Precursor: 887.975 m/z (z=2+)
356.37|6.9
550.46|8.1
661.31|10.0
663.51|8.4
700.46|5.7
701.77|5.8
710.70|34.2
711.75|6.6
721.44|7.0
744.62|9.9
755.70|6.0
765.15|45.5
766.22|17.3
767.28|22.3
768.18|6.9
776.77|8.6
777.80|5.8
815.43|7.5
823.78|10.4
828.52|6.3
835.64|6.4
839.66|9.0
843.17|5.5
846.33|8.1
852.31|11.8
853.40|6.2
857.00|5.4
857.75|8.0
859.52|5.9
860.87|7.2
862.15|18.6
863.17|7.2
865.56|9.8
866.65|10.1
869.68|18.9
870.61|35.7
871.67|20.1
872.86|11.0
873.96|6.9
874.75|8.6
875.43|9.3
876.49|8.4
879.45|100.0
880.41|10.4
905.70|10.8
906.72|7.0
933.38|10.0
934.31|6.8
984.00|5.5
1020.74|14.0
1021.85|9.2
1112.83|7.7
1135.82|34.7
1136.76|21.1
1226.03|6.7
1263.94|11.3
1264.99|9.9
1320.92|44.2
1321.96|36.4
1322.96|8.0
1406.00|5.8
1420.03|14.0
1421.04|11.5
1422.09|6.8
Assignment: ELIVGKDDELLNTSTK
Posterior probability: 99%
Modifications: none; Theoretical neutral mass: 1773.9360 Da; Explained intensity: 59%; Cleavages seen: 11 of 15; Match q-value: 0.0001; Precursor neutral mass: 1773.935 Da; Residues whose order the peaks leave open: N12-K16
Annotated peaks:
356.37|6.9 <b3>
550.46|8.1 <y5>
661.31|10.0 <y12^2>
663.51|8.4 <y6>
700.46|5.7 <?>
701.77|5.8 <y13-18^2>
710.70|34.2 <y13^2>
711.75|6.6 <?>
721.44|7.0 <?>
744.62|9.9 <?>
755.70|6.0 <b7>
765.15|45.5 <?>
766.22|17.3 <?>
767.28|22.3 <y14^2>
768.18|6.9 <?>
776.77|8.6 <y7>
777.80|5.8 <?>
815.43|7.5 <?>
823.78|10.4 <y15^2>
828.52|6.3 <?>
835.64|6.4 <?>
839.66|9.0 <?>
843.17|5.5 <?>
846.33|8.1 <?>
852.31|11.8 <?>
853.40|6.2 <?>
857.00|5.4 <?>
857.75|8.0 <?>
859.52|5.9 <?>
860.87|7.2 <?>
862.15|18.6 <?>
863.17|7.2 <?>
865.56|9.8 <?>
866.65|10.1 <?>
869.68|18.9 <?>
870.61|35.7 <b8>
871.67|20.1 <b8 iso1>
872.86|11.0 <?>
873.96|6.9 <?>
874.75|8.6 <?>
875.43|9.3 <?>
876.49|8.4 <?>
879.45|100.0 <precursor-18^2>
880.41|10.4 <?>
905.70|10.8 <y8>
906.72|7.0 <y8 iso1>
933.38|10.0 <?>
934.31|6.8 <?>
984.00|5.5 <?>
1020.74|14.0 <y9>
1021.85|9.2 <y9 iso1>
1112.83|7.7 <b10>
1135.82|34.7 <y10>
1136.76|21.1 <y10 iso1>
1226.03|6.7 <b11>
1263.94|11.3 <y11>
1264.99|9.9 <y11 iso1>
1320.92|44.2 <y12>
1321.96|36.4 <y12 iso1>
1322.96|8.0 <?>
1406.00|5.8 <?>
1420.03|14.0 <y13>
1421.04|11.5 <y13 iso1>
1422.09|6.8 <?>

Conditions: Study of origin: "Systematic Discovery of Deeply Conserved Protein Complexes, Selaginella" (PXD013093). Origin (species): Selaginella moellendorffii. Sample conditions: run type: fraction series; material: green tissue; extract: native protein extract, size exclusion chromatography; fraction: SEC fraction 26. Peptides were generated by digestion with trypsin. Data acquired on Orbitrap Fusion Lumos. Fragment m/z values are accurate only to about 0.5.